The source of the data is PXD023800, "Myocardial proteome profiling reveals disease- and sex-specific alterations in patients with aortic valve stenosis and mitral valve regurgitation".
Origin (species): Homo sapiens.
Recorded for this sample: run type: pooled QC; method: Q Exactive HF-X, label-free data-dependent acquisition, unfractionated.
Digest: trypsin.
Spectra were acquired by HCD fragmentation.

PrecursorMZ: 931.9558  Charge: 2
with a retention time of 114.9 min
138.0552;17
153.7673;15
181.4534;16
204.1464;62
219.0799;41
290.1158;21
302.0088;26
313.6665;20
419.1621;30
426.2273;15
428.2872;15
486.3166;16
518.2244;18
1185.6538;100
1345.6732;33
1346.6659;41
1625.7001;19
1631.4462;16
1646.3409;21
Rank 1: AM(ox)AEVC(cam)PGGLQAAETTLK
Confidence: high, 90%
Mods: oxidation on M2 and carbamidomethylation on C6
Chemical formula: C77H131N21O28S2
Calculated mass: 1861.8914 Da
Mass error: +3.0 ppm
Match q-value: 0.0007
Order not shown by the fragments: A1-M2, P7-K18
Fragment matches:
ion	m/z
b2+	219.0799
b3+	290.1158
b4+	419.1621
b5+	518.2244
y12+	1185.6538
y13+	1345.6732
y13+ M+1	1346.6659